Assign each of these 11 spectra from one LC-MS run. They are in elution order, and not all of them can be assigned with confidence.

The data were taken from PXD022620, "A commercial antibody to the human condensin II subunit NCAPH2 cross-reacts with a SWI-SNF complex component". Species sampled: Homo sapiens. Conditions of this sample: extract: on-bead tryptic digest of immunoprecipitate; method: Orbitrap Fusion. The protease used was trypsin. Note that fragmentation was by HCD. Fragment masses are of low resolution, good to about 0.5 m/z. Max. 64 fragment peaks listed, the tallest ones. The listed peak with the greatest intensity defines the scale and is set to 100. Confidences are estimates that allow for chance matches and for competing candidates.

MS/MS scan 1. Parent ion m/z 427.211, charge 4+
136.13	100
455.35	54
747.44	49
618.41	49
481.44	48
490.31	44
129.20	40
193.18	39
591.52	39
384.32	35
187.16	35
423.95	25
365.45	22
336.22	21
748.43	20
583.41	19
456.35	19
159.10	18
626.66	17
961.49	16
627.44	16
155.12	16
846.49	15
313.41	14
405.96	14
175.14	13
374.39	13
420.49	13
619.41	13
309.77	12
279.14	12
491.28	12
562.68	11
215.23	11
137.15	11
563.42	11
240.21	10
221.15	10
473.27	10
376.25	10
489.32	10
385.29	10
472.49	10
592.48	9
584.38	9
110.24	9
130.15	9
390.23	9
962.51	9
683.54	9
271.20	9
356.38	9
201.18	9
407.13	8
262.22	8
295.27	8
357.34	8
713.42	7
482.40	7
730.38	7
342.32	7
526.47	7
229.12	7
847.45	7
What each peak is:
110.24,immonium H
159.10,immonium W
175.14,y1
390.23,y3
405.96,y7++
489.32,y4
562.68,y9++
713.42,y6
730.38,y12-H2O++
Top hit: INHESQWPSHVSQR picked at isotope +1
Conf.: 80%
Could also be: none of these (prob. 20%)

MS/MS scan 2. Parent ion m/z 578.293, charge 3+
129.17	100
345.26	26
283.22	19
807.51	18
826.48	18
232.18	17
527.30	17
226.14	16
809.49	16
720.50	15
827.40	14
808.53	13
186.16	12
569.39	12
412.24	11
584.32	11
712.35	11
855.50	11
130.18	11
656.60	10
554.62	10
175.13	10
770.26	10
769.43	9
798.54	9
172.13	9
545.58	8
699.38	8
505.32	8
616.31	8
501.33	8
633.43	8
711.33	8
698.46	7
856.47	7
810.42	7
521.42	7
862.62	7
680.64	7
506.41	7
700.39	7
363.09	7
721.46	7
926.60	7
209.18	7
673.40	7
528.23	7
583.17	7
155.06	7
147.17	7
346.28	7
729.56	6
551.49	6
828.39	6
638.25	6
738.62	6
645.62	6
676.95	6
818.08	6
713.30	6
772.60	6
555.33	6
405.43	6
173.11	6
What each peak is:
129.17,y1-H2O
147.17,y1
345.26,y3-H2O
505.32,y5
633.43,y6
720.50,y7
721.46,y7 M+1
798.54,b10
807.51,y8
855.50,b11
856.47,b11 M+1
926.60,b12
Top hit: KSPLGGGGGSGASSQAACLK
Conf.: 90%

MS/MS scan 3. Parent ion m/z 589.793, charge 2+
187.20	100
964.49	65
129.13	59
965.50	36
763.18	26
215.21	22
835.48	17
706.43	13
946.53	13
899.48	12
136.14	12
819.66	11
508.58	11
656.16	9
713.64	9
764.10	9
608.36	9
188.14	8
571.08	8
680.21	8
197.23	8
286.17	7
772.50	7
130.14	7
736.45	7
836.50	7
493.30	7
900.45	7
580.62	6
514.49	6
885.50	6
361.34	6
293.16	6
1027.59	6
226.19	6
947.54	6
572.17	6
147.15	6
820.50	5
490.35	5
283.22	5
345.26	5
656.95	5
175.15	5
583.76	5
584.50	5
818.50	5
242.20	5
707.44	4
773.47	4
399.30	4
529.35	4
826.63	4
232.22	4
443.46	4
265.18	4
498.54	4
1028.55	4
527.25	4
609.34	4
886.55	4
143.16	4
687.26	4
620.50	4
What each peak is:
129.13,y1-H2O
147.15,y1
187.20,a2
197.23,b2-H2O
215.21,b2
242.20,y2-H2O
361.34,y3
490.35,y4
706.43,y6
707.44,y6 M+1
835.48,y7
836.50,y7 M+1
946.53,y8-H2O
964.49,y8
965.50,y8 M+1
Top hit: TIEESEETLK
Conf.: 90%
Mods: none; Backbone bonds with an ion: 6 of 9; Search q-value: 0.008

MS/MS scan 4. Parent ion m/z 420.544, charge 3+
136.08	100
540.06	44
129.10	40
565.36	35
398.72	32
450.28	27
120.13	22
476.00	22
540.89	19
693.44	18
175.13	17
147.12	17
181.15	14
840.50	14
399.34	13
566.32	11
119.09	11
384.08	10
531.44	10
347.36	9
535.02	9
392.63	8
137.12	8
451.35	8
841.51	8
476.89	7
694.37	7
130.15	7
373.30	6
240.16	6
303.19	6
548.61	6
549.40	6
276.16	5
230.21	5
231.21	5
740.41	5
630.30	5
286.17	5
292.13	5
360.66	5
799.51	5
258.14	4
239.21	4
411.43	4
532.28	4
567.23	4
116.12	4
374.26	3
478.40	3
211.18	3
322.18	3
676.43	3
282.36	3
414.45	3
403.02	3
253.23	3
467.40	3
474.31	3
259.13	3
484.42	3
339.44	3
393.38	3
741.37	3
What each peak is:
120.13,immonium F
136.08,immonium Y
175.13,y1
286.17,y2-NH3
292.13,b2
303.19,y2
347.36,y5++
450.28,y3
451.35,y3 M+1
476.00,y7-H2O++
540.06,y8-H2O++
565.36,y4
566.32,y4 M+1
693.44,y5
694.37,y5 M+1
840.50,y6
841.51,y6 M+1
Top hit: YQQFKDFQR
Conf.: 99%
Mods: none; Backbone bonds with an ion: 7 of 8; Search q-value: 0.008

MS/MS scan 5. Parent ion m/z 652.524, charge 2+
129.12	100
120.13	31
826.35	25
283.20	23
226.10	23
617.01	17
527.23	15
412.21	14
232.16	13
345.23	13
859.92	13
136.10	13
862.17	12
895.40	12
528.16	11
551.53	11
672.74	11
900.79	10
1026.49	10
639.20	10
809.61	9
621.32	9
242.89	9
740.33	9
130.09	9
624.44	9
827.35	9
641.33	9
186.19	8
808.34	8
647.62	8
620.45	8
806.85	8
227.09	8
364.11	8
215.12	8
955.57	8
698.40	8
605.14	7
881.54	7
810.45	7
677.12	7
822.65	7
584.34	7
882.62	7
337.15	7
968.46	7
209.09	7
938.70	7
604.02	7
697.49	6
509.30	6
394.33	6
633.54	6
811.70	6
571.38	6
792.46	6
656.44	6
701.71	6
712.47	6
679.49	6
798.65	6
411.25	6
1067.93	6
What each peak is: no ion series assigned
Top hit: not identified

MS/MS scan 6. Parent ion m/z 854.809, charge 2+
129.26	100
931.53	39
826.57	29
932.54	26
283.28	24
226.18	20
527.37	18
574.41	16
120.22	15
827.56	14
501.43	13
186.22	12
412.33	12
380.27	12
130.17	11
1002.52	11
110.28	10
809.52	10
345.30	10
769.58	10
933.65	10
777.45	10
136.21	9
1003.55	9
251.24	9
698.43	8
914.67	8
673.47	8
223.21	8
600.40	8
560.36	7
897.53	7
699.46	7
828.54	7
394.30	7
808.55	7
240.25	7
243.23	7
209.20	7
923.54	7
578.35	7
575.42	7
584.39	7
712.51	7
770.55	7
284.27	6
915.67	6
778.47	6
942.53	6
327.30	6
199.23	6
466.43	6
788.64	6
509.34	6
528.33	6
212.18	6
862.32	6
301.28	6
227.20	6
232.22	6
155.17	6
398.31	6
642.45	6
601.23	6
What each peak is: no ion series assigned
Top hit: unknown

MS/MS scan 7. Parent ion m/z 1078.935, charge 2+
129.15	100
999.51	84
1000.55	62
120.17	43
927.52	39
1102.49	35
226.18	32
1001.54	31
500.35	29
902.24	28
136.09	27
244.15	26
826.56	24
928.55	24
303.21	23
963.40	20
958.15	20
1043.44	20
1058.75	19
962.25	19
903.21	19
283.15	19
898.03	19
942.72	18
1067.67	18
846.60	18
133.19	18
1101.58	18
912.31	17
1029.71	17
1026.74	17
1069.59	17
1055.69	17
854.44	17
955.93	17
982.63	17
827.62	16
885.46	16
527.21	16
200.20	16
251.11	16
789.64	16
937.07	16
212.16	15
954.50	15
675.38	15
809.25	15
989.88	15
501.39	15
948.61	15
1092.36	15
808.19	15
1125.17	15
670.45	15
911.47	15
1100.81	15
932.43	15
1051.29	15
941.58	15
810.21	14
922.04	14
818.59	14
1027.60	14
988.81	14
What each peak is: no ion series assigned
Top hit: unassigned

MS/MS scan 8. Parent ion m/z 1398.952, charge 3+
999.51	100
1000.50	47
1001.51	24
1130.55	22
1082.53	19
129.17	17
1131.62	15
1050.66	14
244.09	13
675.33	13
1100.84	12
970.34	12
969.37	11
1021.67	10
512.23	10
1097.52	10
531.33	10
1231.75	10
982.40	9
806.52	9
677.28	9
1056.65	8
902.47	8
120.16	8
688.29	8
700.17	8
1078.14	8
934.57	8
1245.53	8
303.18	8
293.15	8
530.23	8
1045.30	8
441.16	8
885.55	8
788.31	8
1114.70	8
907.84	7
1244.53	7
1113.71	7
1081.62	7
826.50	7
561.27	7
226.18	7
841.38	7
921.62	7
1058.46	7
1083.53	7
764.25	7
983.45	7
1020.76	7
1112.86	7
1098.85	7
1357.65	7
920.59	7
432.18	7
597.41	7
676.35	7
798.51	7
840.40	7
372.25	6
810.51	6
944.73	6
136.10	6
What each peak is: no ion series assigned
Top hit: unknown

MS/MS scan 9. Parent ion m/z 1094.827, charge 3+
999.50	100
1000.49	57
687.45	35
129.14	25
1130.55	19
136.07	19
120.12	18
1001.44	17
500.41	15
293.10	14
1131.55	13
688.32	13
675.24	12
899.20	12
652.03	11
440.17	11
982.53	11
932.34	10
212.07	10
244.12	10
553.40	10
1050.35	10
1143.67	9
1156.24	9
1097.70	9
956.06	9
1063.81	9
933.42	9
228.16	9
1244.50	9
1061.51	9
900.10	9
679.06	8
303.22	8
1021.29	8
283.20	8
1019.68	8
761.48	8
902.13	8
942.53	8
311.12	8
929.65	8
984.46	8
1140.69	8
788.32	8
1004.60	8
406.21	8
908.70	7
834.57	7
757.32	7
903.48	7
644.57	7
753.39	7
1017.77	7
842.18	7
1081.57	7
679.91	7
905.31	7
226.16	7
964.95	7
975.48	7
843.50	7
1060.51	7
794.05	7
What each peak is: no ion series assigned
Top hit: no peptide assigned

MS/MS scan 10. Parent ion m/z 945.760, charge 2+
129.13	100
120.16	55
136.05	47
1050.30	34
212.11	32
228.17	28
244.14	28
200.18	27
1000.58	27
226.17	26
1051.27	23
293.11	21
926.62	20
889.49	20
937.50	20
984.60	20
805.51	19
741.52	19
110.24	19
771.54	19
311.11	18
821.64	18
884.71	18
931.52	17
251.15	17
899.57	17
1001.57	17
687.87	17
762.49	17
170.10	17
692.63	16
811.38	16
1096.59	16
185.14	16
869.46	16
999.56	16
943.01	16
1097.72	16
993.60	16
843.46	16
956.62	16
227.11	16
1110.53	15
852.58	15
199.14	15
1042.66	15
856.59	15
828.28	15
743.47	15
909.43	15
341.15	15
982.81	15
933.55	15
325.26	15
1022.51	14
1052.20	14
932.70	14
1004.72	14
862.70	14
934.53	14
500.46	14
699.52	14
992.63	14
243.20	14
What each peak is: no ion series assigned
Top hit: unidentified

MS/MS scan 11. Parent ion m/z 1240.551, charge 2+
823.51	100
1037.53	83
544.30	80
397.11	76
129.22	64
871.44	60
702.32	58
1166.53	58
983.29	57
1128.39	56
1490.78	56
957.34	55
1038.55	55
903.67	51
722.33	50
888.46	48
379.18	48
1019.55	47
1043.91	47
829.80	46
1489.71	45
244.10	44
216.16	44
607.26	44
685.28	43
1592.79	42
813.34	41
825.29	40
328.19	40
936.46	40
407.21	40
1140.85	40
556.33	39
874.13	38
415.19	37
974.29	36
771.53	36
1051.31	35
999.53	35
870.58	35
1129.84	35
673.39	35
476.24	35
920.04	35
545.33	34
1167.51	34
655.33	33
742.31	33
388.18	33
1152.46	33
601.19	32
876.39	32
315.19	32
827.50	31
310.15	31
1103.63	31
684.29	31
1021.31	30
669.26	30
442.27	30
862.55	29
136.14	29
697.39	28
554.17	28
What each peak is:
216.16,b2
388.18,b4
407.21,y3
442.27,b5-NH3
607.26,y5
684.29,b7-H2O
685.28,b7-NH3
702.32,b7
722.33,y6
823.51,y7
888.46,b8
936.46,y8
1037.53,y9
1038.55,y9 M+1
1166.53,y10
1167.51,y10 M+1
1489.71,y13
1592.79,y14
Top hit: NTGDADQWCPLLETLTDAEMEK
Conf.: 90%